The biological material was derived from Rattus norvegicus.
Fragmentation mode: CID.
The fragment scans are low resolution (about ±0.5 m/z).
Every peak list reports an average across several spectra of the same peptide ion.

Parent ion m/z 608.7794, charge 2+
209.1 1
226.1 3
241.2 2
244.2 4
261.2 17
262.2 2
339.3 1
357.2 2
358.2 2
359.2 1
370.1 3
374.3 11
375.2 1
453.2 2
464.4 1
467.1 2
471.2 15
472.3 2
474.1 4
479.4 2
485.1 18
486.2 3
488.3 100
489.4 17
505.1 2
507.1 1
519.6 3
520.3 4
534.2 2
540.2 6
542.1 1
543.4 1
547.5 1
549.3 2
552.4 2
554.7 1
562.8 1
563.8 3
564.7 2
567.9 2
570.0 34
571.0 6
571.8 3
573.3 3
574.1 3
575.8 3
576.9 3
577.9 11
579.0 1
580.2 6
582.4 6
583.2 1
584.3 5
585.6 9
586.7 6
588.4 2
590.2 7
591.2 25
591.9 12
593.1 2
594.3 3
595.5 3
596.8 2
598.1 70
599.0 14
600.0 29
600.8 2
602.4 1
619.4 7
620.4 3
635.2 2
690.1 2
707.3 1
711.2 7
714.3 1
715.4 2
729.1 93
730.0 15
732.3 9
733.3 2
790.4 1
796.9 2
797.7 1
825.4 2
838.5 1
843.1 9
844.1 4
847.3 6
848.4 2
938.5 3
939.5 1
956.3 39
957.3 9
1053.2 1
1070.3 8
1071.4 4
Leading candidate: Q(-17.03)EEDLMNINK
Chance of being right: 99%
Elemental formula: C50H81N13O20S
Monoisotopic mass: 1215.5442 Da
Intensity explained: 68%
Peak identities:
261.2 y2
374.3 y3
488.3 y4
732.3 y6
847.3 y7
370.1 b3
485.1 b4
598.1 b5
729.1 b6
843.1 b7
956.3 b8
1070.3 b9
357.2 y3-NH3
471.2 y4-NH3
467.1 b4-H2O
580.2 b5-H2O
711.2 b6-H2O
600.0 precursor-H2O(2+)
375.2 y3 isotope
472.3 y4-NH3 isotope
486.2 b4 isotope
489.4 y4 isotope
599.0 b5 isotope
730.0 b6 isotope
733.3 y6 isotope
844.1 b7 isotope
848.4 y7 isotope
957.3 b8 isotope
1071.4 b9 isotope